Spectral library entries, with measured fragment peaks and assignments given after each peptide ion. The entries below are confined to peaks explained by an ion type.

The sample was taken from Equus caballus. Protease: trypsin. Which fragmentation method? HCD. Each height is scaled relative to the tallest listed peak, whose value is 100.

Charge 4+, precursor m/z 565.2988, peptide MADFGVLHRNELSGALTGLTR
[158.092,11] [y1-NH3]
[159.077,6] [internal TG]
[175.090,30] [a2]
[175.119,39] [y1]
[187.144,5] [internal LT-CO]
[203.084,15] [b2]
[215.139,5] [internal LT]
[259.141,20] [y2-NH3]
[276.166,17] [y2]
[318.111,23] [b3]
[320.123,11] [internal DFG]
[389.249,18] [y3]
[446.272,100] [y4]
[547.320,100] [y5]
[635.805,15] [b11²⁺]
[660.406,21] [y6]
[755.372,12] [b14-H2O²⁺]
[755.865,12] [b14-NH3²⁺]
[762.914,11] [y14²⁺]
[764.366,20] [b14²⁺]
[788.456,13] [y8]
[799.890,13] [b15²⁺]
[819.457,14] [y15²⁺]
[857.484,5] [y9-H2O]
[875.498,15] [y9]
[897.505,12] [y17²⁺]
Estimated confidence: 99%